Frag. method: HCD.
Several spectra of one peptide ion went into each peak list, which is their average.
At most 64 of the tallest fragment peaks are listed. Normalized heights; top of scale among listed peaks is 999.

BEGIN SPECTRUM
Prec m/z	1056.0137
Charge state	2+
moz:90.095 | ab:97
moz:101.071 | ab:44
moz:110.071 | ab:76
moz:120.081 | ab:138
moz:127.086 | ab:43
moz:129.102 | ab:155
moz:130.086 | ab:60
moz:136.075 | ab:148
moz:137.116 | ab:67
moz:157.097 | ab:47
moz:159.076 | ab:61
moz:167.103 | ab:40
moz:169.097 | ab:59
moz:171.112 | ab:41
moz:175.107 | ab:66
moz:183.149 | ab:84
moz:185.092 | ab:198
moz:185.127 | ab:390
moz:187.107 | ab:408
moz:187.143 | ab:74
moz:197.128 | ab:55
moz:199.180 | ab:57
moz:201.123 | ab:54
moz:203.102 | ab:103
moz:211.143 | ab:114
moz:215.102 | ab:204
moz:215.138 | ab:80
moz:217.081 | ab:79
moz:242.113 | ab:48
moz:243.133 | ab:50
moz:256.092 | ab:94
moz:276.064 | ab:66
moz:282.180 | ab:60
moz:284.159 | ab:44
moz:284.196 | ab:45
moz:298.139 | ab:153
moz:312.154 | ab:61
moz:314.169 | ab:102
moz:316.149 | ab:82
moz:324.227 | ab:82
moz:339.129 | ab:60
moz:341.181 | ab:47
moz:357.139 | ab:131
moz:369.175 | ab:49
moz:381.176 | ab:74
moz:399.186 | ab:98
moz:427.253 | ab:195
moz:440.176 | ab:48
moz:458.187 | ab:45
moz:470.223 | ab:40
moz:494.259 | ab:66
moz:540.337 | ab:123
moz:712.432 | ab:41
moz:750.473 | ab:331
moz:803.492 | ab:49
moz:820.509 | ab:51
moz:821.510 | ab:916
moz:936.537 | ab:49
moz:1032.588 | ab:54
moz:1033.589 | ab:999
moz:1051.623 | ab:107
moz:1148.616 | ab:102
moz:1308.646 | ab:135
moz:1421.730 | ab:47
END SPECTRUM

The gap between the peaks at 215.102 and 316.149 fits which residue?
A gap of 101.047 fits threonine (T), residue mass 101.048.

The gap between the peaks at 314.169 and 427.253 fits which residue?
Here the gap is 113.084, a match for leucine or isoleucine (L/I) with its residue mass of 113.084.

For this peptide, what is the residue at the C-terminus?
The residue is arginine (R).

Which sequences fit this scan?
DVTTGDTLC(+57.02)DPDAPIILER(+10.01) - firm

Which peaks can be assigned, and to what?
159.076 = TG internal; 169.097 = AP internal; 175.107 = TT-CO internal; 183.149 = PI-CO internal; 185.092 = TT-H2O internal; 185.127 = y1; 187.107 = a2; 187.143 = TL-CO internal; 197.128 = TL-H2O internal; 201.123 = VT internal; 203.102 = TT internal; 211.143 = PI internal; 215.102 = b2; 215.138 = TL internal; 217.081 = DT internal; 243.133 = LE internal; 276.064 = C(+57.02)D internal; 282.180 = API internal; 298.139 = b3-H2O; 314.169 = y2; 316.149 = b3; 324.227 = PII internal; 381.176 = PDAP internal; 399.186 = b4-H2O; 427.253 = y3; 494.259 = PDAPI internal; 540.337 = y4; 750.473 = y6; 803.492 = y7-H2O; 821.510 = y7; 936.537 = y8; 1033.589 = y9; 1148.616 = y10; 1308.646 = y11; 1421.730 = y12

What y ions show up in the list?
y1, y2, y3, y4, y6, y7, y8, y9, y10, y11 and y12.